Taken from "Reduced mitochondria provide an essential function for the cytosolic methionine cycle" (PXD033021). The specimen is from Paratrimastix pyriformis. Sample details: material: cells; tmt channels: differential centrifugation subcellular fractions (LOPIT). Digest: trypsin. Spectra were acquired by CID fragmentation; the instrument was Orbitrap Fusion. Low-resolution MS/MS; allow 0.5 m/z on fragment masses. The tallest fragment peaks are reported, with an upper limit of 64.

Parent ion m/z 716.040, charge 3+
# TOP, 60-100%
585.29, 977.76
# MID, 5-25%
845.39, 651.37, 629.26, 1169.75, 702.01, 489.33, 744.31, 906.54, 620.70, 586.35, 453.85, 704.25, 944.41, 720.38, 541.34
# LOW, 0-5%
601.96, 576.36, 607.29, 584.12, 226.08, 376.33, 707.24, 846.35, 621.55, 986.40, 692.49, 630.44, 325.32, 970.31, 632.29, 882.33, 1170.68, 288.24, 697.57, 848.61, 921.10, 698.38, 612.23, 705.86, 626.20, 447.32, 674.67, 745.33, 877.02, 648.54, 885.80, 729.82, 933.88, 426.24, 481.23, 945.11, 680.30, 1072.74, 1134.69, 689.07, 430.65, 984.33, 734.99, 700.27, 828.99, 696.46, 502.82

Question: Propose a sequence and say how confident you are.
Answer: (+229.16)-FTEIWAPQVTDPEDLR
Match probability: 0.99

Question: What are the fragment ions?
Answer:
y(2)	288.24
y(5)	629.26
y(6)	744.31
y(7)	845.39
y(8)	944.41
y(10)	1169.75
y(10)++	585.29
y(11)++	620.70
b(3)	607.29
b(4)	720.38
b(5)	906.54
b(6)++	489.33
b(8)++	601.96
b(9)++	651.37
b(10)++	702.01
b(15)++	986.40
y(10)-H2O++	576.36
b(14)-H2O++	921.10
b(15)-H2O++	977.76
y(5) isotope	630.44
y(6) isotope	745.33
y(7) isotope	846.35
y(10) isotope	1170.68

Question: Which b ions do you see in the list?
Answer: b3, b4, b5, b6, b8, b9, b10 and b15.

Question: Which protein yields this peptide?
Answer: AAA ATPase midasin (PAPYR_4090, A0ABQ8UKG5), residues 1711 to 1726.